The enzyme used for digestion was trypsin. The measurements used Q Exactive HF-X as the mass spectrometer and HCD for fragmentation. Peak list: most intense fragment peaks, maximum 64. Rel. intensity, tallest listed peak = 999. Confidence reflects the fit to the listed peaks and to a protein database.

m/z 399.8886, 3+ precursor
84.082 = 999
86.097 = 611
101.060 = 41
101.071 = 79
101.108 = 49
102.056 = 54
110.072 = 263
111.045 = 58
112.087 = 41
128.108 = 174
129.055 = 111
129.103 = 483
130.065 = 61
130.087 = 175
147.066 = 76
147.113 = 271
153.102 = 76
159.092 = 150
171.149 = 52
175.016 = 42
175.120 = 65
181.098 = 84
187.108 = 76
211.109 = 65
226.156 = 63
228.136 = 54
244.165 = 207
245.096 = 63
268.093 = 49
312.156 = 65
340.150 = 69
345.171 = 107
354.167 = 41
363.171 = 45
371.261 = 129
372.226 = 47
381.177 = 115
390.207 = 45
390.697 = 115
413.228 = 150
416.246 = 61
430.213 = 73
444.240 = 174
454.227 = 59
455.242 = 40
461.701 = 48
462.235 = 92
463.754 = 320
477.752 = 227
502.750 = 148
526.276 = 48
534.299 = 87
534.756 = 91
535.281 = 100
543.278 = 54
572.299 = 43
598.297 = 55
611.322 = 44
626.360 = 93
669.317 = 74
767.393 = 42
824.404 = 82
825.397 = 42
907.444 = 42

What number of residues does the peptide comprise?
Length: 10 residues.

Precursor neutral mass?
Applying (m/z − 1.00728) × 3 yields 1196.644 Da.

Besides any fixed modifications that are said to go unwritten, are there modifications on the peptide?
None to report.

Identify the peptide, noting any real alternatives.
1) RMGVQPREPK, firm, 99%

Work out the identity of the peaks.
imm. K-NH3 = 84.082; imm. Q = 101.071; imm. K = 101.108; imm. E = 102.056; imm. R-NH3 = 112.087; y1-H2O = 129.103; y1-NH3 = 130.087; y1 = 147.113; y3(2+) = 187.108; y2-H2O = 226.156; y2 = 244.165; b3 = 345.171; b7(2+) = 413.228; a4 = 416.246; b4 = 444.240; b8(2+) = 477.752; b9(2+) = 526.276; b5 = 572.299; y5 = 626.360

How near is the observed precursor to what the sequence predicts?
m/z (calc) = 399.8889; error = -0.7 ppm.